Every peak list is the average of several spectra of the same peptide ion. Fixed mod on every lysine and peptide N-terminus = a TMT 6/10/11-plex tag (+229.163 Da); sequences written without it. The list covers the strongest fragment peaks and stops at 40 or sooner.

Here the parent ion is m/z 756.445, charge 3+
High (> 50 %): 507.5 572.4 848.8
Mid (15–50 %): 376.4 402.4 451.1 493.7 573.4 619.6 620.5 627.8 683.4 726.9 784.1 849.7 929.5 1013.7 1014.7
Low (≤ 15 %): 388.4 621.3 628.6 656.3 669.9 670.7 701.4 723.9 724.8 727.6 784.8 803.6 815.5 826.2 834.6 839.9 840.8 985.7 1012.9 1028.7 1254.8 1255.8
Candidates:
1. KSEPIPEVNNEPVK (high)
Modified residues: only the fixed ones; Elemental formula: C93[13C]12H174N21[15N]3O30; Matched intensity: 76%; Residues whose order the peaks leave open: K1-E3, P6-E7, P12-V13
What each peak is: y1 = 376.4 | b3^2 = 402.4 | b4^2 = 451.1 | b5^2 = 507.5 | y3 = 572.4 | y3 iso1 = 573.4 | b7^2 = 620.5 | y9^2 = 627.8 | b8^2 = 669.9 | y4-H2O = 683.4 | y4 = 701.4 | y11-H2O^2 = 723.9 | b9^2 = 726.9 | b10^2 = 784.1 | b3 = 803.6 | y5 = 815.5 | b11^2 = 848.8 | y6 = 929.5 | a5 = 985.7 | b5 = 1013.7 | b5 iso1 = 1014.7 | y7 = 1028.7 | y9 = 1254.8 | y9 iso1 = 1255.8

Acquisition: This one is from Zea mays. Spectra were acquired by CID fragmentation. Fragment masses are of low resolution, good to about 0.5 m/z.